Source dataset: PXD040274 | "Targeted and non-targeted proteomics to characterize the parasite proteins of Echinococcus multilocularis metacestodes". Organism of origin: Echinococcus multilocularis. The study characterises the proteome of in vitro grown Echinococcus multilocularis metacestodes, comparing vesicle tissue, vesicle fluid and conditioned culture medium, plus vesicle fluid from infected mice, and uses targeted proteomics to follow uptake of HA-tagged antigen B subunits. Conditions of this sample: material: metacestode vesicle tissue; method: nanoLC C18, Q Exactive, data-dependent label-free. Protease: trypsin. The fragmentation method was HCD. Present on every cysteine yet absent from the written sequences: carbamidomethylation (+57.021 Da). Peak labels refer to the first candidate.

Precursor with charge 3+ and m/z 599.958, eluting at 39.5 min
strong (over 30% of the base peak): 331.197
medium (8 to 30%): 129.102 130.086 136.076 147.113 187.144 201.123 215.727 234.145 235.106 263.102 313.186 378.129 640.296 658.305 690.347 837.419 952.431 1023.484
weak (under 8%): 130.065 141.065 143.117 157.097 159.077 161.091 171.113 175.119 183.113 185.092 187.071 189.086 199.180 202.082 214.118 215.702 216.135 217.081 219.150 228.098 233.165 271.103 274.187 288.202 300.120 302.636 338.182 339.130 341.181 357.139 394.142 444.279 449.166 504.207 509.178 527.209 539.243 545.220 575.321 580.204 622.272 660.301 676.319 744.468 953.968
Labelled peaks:
147.11: y1
234.15: y2
331.20: y3
444.28: y4
575.32: y5
690.35: y6
837.42: y7
952.43: y8
1023.48: y9
189.09: b2
676.32: b7
129.10: y1-H2O
130.09: y1-NH3
216.14: y2-H2O
313.19: y3-H2O
157.10: y3-H2O++
300.12: b3-H2O
545.22: b6-H2O
658.31: b7-H2O
161.09: a2
141.07: internal-TG-H2O
143.12: internal-VA-CO
159.08: internal-TG
171.11: internal-VA
183.11: internal-SL-H2O
185.09: internal-PS
187.07: internal-AD
201.12: internal-SL
217.08: internal-SE
235.11: internal-DF-CO
263.10: internal-DF
378.13: internal-DFD
394.14: internal-FDM
449.17: internal-ADFD
ID: TSETGSLVADFDMIPSK (prob. 99%)
Share of listed intensity explained: 67%
Bonds covered: 11 of 16
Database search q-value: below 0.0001
Observed mass: 1796.852 Da
Order taken from the database: T1-S2, E3-L7